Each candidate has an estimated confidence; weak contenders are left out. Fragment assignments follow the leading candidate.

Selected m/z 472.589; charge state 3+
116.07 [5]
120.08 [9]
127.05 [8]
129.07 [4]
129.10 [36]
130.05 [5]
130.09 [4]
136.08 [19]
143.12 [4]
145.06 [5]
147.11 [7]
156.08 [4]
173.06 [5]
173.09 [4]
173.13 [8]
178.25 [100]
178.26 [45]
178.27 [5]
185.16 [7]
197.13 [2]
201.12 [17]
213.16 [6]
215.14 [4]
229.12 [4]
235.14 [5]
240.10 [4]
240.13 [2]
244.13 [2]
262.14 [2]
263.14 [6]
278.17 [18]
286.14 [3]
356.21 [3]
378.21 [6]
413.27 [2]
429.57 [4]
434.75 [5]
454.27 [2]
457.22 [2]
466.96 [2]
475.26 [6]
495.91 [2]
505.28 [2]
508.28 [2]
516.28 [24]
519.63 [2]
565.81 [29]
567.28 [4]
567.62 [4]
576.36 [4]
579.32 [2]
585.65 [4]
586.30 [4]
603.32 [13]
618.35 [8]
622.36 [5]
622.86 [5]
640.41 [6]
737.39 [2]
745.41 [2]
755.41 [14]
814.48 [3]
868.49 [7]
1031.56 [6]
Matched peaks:
  129.10 y1-H2O
  565.81 y9++
  516.28 y8++
  136.08 imm Y
  755.41 y6
  618.35 y5
  868.49 y7
  147.11 y1
  1031.56 y8
  378.21 y6++
  622.86 y10++ isotope
  173.06 b2
  145.06 a2
  622.36 y10++
  434.75 y7++
  130.09 y1-NH3
  286.14 b3
  737.39 y6-H2O
  244.13 y2-H2O
  262.14 y2
Best hit: GDIVYIHKEVDK - 99%
Formula: C64H102N16O20
Bond coverage: 8 of 11
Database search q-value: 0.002
Source protein: Vinexin (SORBS3, O60504)
Position in protein: 404-415
Residues the ladder does not order: G1-D2, K8-V10

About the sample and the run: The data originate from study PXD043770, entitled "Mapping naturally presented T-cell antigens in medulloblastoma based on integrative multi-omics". The sample was taken from Homo sapiens. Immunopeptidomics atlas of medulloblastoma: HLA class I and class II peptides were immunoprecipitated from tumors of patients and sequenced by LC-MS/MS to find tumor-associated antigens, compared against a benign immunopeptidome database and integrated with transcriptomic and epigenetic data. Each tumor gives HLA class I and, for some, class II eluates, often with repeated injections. Protease treatment was omitted before the peptides were measured. Mass spectrometer: Orbitrap Fusion Lumos. Fragmentation method: HCD.